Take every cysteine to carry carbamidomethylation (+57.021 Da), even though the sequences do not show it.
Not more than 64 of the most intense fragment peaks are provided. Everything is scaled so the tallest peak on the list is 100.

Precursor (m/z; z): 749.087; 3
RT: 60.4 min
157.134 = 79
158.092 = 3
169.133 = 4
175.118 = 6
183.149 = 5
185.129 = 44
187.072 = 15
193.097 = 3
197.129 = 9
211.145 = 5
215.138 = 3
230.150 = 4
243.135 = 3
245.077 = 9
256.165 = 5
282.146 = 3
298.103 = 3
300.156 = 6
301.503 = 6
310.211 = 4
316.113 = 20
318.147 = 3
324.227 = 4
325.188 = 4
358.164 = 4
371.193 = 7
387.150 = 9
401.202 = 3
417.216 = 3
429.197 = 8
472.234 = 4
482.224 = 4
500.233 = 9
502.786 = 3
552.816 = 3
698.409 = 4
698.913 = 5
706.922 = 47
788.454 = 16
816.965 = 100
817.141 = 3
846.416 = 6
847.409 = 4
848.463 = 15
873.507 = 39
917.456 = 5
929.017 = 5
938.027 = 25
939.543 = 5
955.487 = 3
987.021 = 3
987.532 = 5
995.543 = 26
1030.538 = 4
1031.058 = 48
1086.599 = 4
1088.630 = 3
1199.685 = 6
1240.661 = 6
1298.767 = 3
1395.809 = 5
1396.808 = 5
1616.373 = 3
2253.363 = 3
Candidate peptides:
1. AIADEIGYPVLVRPSYVLGGR, probability 99%
Calculated mass: 2244.2267 Da
Cleavages seen: 10 of 20
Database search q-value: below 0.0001
Observed mass: 2244.239 Da
Order not fixed by the main ion series: A1-I2, P9-V12, P14-G20
Fragment annotation: 175.118 (y1 +R) | 848.463 (y8) | 502.786 (y9 2+ +R) | 706.922 (y13 2+) | 788.454 (y14 2+ +Y) | 816.965 (y15 2+ +G) | 873.507 (y16 2+ +I) | 938.027 (y17 2+ +E) | 995.543 (y18 2+ +D) | 1031.058 (y19 2+ +A) | 185.129 (b2 +AI) | 256.165 (b3 +A) | 371.193 (b4 +D) | 500.233 (b5 +E) | 158.092 (y1-NH3) | 987.532 (y9-NH3) | 1086.599 (y10-NH3) | 1199.685 (y11-NH3) | 1298.767 (y12-NH3) | 1395.809 (y13-NH3) | 698.409 (y13-NH3 2+) | 929.017 (y17-H2O 2+) | 987.021 (y18-NH3 2+) | 482.224 (b5-H2O) | 157.134 (a2) | 169.133 (PV-CO internal) | 187.072 (AD internal) | 197.129 (PV internal) | 215.138 (EI-CO internal) | 243.135 (EI internal) | 245.077 (DE internal) | 298.103 (ADE-H2O internal) | 300.156 (IAD internal) | 310.211 (PVL internal) | 316.113 (ADE internal) | 318.147 (GYP internal) | 358.164 (DEI internal) | 417.216 (GYPV internal) | 429.197 (IADE internal) | 698.913 (y13-NH3 2+ iso1) | 1396.808 (y13-NH3 iso1)

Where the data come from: Sample from Streptomyces peucetius subsp. caesius. Enzyme used for proteolysis: trypsin. Fragmentation by HCD; spectra measured on Q Exactive HF.